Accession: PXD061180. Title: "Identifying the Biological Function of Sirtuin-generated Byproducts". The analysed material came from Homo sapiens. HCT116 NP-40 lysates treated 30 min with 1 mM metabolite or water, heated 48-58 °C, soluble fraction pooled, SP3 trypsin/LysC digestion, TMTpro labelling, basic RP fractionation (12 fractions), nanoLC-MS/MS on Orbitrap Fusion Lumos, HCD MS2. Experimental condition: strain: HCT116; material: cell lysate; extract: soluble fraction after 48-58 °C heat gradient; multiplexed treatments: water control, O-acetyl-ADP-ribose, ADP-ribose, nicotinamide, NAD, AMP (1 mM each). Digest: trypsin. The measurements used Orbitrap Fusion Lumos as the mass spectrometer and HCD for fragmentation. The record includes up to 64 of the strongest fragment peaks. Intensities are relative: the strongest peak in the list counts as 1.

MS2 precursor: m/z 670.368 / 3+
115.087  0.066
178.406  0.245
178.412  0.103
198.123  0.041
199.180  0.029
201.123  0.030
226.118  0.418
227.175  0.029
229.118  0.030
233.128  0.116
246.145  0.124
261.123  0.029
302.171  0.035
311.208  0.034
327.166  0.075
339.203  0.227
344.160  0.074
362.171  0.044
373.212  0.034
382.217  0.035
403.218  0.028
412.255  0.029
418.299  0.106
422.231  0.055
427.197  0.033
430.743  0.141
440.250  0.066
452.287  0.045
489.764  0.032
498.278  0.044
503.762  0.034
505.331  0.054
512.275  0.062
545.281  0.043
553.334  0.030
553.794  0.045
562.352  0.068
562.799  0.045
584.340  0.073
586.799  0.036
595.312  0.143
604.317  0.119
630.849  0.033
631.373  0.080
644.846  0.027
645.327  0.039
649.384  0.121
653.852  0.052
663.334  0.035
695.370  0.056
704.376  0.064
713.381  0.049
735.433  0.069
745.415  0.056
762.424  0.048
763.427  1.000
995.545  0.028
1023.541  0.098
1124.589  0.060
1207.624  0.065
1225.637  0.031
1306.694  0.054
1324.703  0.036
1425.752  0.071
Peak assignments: y(2)-NH3+ 229.118, y(2)+ 246.145, int TTV 302.171, int TPQ 327.166, int PQI 339.203, int PYT-H2O 344.160, int PYT 362.171, int TTVT 403.218, b(1)+ 418.299, int TPQI 440.250, int PQII 452.287, b(2)+ 505.331, b(3)+ 562.352, y(5)+ 584.340, b(4)-H2O+ 631.373, b(4)+ 649.384, int PYTTVT 663.334, a(5)+ 735.433, b(5)-H2O+ 745.415, b(5)+ 763.427, a(7)+ 995.545, b(7)+ 1023.541, b(8)+ 1124.589, b(9)-H2O+ 1207.624, b(9)+ 1225.637, b(10)-H2O+ 1306.694, b(10)+ 1324.703, b(11)+ 1425.752
Match: (tmtpro)-LSGSNPYTTVTPQIIN, probability 0.99
PTMs: a TMTpro tag on the N-terminus | Formula: C83[13C]7H146N20[15N]2O29 | Theoretical neutral mass: 2008.0802 Da | Bonds covered: 11 of 15 | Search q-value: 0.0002 | Protein's organism: Homo sapiens | Measured neutral mass: 2008.082 Da